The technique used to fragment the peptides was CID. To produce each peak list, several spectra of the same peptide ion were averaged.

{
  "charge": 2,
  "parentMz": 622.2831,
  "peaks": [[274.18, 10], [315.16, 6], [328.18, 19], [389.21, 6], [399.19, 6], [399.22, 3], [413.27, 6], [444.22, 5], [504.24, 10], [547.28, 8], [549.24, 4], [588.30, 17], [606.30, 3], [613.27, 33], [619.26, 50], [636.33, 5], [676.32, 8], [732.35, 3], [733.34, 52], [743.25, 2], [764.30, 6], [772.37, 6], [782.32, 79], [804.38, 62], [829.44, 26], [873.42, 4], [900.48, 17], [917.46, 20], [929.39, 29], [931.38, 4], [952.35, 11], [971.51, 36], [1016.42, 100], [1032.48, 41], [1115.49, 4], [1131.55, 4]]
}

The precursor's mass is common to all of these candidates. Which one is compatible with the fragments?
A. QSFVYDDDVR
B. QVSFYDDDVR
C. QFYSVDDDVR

B.

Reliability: very strong, 99%
Assignments:
274.18: y2
315.16: b3
389.21: y3
444.22: b4-H2O
504.24: y4
549.24: y9-H2O 2+
613.27: p-H2O 2+
619.26: y5
764.30: y6-H2O
782.32: y6
929.39: y7
952.35: b8-H2O
1016.42: y8
1115.49: y9